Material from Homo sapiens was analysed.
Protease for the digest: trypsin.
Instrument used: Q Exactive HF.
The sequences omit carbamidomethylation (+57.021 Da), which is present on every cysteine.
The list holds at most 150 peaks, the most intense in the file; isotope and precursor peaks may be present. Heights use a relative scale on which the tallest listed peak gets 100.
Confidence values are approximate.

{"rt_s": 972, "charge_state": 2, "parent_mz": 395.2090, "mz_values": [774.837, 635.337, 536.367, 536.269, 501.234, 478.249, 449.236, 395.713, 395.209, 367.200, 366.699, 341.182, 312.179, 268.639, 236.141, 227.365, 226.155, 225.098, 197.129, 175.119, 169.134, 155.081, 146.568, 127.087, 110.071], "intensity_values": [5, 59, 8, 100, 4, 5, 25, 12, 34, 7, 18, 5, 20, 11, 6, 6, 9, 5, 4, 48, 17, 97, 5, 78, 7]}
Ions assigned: 175.119 y(1), 312.179 y(2), 449.236 y(3), 536.269 y(4), 268.639 y(4)++, 635.337 y(5), 366.699 y(6)++, 155.081 b(2), 341.182 b(4), 236.141 b(3)-H2O, 127.087 a(2), 226.155 a(3), 395.209 parent++, 169.134 PV-CO internal, 197.129 PV internal, 225.098 SH internal, 110.071 imm. H, 367.200 y(6)++ iso1, 395.713 parent++ iso1
Hits:
1) GPVSHHR, 99%
Monoisotopic mass: 788.4042 Da; Precursor mass error: -0.9 ppm; Backbone bonds with an ion: 6 of 6; Protein match: Dolichyl-diphosphooligosaccharide--protein glycosyltransferase 48 kDa subunit (DDOST, P39656); Order not fixed by the main ion series: none